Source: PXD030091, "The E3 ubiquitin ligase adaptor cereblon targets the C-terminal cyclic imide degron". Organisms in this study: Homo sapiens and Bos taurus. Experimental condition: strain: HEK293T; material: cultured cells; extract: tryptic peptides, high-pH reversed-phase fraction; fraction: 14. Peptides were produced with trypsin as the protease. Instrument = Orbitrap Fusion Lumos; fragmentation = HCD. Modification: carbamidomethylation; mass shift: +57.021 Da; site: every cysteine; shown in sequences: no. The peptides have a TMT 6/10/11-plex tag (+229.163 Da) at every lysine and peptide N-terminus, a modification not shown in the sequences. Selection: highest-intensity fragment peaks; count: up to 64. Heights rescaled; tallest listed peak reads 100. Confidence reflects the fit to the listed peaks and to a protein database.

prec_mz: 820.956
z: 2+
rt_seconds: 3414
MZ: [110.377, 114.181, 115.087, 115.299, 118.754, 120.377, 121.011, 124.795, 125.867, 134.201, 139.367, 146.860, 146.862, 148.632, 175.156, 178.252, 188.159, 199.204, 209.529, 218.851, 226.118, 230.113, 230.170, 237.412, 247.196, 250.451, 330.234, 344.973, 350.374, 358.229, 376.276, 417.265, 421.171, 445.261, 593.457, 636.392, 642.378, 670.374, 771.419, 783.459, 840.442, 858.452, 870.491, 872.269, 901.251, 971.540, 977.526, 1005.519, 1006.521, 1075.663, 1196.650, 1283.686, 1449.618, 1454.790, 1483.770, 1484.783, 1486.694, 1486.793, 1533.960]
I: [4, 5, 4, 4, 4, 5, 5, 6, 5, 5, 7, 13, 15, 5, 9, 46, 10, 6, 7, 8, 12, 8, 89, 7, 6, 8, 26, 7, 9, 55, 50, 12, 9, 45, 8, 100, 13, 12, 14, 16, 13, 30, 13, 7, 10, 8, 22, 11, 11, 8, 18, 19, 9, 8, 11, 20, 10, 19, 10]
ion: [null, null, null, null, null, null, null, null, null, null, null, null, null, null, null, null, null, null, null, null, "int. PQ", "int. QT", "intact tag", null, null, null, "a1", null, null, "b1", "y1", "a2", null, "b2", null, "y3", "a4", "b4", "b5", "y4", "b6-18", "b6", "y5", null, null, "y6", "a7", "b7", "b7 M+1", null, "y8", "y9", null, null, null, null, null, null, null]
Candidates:
- QSPQTSFPYK (confidence 99%)
Mods: only the fixed ones | Share of listed intensity explained: 64% | Bonds covered: 7 of 9 | Protein: MAP7 domain-containing protein 3 (MAP7D3, Q8IWC1) | Location: 532-541 | Precursor neutral mass: 1639.897 Da | Residues the ladder does not order: P3-Q4, P8-Y9